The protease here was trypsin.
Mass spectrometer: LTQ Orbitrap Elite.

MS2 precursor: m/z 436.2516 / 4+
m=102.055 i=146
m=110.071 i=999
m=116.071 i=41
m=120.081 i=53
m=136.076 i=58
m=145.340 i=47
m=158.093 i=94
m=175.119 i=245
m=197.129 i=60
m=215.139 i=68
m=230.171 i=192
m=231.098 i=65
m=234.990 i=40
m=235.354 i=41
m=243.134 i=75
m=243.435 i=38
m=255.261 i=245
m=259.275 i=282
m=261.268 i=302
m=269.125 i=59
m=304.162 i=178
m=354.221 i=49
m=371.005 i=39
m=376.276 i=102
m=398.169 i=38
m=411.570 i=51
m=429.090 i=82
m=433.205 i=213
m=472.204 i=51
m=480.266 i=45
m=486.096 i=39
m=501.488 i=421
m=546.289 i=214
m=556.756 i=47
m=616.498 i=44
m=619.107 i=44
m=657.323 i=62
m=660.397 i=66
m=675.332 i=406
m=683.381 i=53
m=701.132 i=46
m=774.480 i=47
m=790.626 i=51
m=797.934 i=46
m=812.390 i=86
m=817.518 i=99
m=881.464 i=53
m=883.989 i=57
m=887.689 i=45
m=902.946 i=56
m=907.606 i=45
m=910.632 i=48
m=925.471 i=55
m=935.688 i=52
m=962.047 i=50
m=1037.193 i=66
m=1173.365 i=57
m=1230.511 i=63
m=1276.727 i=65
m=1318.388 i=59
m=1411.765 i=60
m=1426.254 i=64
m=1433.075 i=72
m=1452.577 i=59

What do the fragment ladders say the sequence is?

Precursor record: m/z 436.2516 | charge 4+ | neutral mass 1740.977 Da.

y series | from C-terminus | start H2O + H+ (19.018):
y1 175.119: +156.101 = R
y2 304.162: +129.043 = E
y3 433.205: +129.043 = E
y4 546.289: +113.084 = L/I
y5 675.332: +129.043 = E
y6 812.390: +137.058 = H
y7 925.471: +113.081 = L/I
Taking the last y ion from MH+ leaves 816.51 = residues left unassigned

Partial sequence: <gap 816.51>LHELEER. Mass does not tell L from I, so L stands for either.

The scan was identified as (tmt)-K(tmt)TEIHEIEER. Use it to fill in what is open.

816.51: (tmt)-K(tmt)TE, 816.511 by calculation
Whole peptide: calculated 1740.978 Da, measured 1740.977.

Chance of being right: 99%
Marked peaks: y1 +R at 175.119, y2 +E at 304.162, y3 +E at 433.205, y4 +I at 546.289, y5 +E at 675.332, y6 +H at 812.390, y7 +I at 925.471, b3 +(tmt)-K(tmt)TE at 817.518, y1-NH3 at 158.093, y5-H2O at 657.323, imm E at 102.055, imm H at 110.071, cleaved tag at 230.171